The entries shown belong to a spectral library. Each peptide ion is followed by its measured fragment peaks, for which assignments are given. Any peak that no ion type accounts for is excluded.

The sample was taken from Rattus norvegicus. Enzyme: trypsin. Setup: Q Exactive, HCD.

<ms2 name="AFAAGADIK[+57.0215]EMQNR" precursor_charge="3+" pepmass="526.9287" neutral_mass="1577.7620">
<mzs>175.12 191.12 200.10 219.11 244.09 290.15 315.13 488.25 548.26 609.80 677.30 680.83 862.42 975.50</mzs>
<intensities>51 100 12 49 14 14 16 13 13 10 35 15 32 11</intensities>
<ion>"y1" "a2" "int. AAG" "b2" "int. GAD" "b3" "int. AGAD" "y7²⁺" "y4" "y10²⁺" "y5" "y12²⁺" "y6" "y7"</ion>
</ms2>
Confidence: fairly high

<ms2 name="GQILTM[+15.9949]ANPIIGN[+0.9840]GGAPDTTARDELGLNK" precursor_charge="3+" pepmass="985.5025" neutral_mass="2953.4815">
<mzs>169.06 183.15 186.09 211.15 219.08 249.09 261.16 271.18 299.17 320.13 325.19 328.22 333.12 384.26 396.22 412.26 431.26 434.17 496.28 513.30 544.34 642.32 660.34 667.38 673.39 713.37 715.36 731.37 781.42 807.90 828.40 845.41 865.42 893.93 950.47 1055.54 1112.56 1148.09 1217.65 1221.60 1240.12 1272.13 1412.72 1429.72 1614.81 1729.81 1786.86 1899.93</mzs>
<intensities>18 9 100 8 5 8 14 4 55 5 8 4 7 4 5 9 11 10 11 5 6 8 8 4 7 4 6 6 4 11 4 5 6 15 12 37 8 7 13 6 6 11 4 21 22 6 23 8</intensities>
<ion>"b2-NH3" "int. PI-CO" "b2" "int. PI" "int. M[+15.9949]A" "int. TM[+15.9949]" "y2" "a3" "b3" "int. TM[+15.9949]A" "int. NPI" "int. ILT" "int. M[+15.9949]AN" "a4" "int. ANPI" "b4" "y4" "int. TM[+15.9949]AN" "b5-NH3" "b5" "y5" "b6-H2O" "b6" "b7-CH4SO" "y6" "b7-H2O" "y13²⁺" "b7" "b8-CH4SO" "y16²⁺" "b8-NH3" "b8" "y17²⁺" "y18²⁺" "y19²⁺" "b10" "y22²⁺" "y23²⁺" "y11" "y24²⁺" "y25-CH4SO²⁺" "y25²⁺" "y13-NH3" "y13" "y16" "y17" "y18" "y19"</ion>
</ms2>
Confidence: high